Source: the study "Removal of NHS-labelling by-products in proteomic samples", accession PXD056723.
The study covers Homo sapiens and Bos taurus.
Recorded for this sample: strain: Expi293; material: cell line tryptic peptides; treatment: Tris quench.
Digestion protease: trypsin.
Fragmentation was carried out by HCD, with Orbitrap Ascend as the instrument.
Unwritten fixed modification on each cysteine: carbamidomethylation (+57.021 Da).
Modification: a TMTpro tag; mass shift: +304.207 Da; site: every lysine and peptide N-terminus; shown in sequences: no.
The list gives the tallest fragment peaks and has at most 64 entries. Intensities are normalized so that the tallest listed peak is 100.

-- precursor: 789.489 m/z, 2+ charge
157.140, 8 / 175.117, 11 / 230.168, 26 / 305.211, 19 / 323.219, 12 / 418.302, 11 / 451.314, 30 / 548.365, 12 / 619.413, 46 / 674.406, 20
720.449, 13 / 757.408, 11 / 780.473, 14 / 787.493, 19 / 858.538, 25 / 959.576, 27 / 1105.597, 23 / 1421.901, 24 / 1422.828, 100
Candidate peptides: {"LNAALATPAK": "99%"}
PTMs: only the fixed ones
Monoisotopic mass: 1576.9798 Da
Matched intensity: 50%
Bonds covered: 6 of 9
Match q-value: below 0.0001
Protein: Midasin (MDN1, Q9NU22)
Neutral mass: 1576.963 Da
Stretches of unproven order: N2-A4, P8-A9
Fragment matches: whole tag = 305.211; b1 = 418.302; y1 = 451.314; y3 = 619.413; b4 = 674.406; y4 = 720.449; prec-H2O²⁺ = 780.473; b5 = 787.493; b6 = 858.538; b7 = 959.576